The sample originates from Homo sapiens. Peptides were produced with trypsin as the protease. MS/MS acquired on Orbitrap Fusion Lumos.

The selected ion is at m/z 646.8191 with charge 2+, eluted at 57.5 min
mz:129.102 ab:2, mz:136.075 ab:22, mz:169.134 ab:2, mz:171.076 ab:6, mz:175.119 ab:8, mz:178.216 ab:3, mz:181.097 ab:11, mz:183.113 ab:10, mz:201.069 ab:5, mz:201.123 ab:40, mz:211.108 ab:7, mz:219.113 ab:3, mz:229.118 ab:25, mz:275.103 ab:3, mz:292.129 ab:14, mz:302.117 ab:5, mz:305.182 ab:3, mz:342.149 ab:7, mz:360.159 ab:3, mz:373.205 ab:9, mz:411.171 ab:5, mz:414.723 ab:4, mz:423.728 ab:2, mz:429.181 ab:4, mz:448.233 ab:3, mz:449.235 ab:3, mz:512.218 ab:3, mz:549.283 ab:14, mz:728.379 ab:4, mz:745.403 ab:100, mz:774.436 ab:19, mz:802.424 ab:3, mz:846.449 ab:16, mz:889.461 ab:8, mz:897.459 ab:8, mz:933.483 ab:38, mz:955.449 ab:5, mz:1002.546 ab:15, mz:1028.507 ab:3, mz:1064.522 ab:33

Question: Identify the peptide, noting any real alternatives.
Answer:
1. EVMSTPVTC(cam)LR, probability 99%

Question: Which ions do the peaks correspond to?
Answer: 745.40 (y6+), 201.12 (a2+), 933.48 (y8+), 1064.52 (y9+), 229.12 (b2+), 846.45 (y7+), 549.28 (y4+), 373.21 (y6++), 175.12 (y1+), 342.15 (b3-H2O+), 211.11 (b2-H2O+), 728.38 (y6-NH3+), 414.72 (y7-H2O++), 429.18 (b4-H2O+), 360.16 (b3+), 448.23 (y3+), 423.73 (y7++)
Likely also present: YQLDPTASISAK, 2+, precursor 647.34. Ions: 292.13 (b2+), 305.18 (y3+), 774.44 (y8+), 889.46 (y9+), 1002.55 (y10+)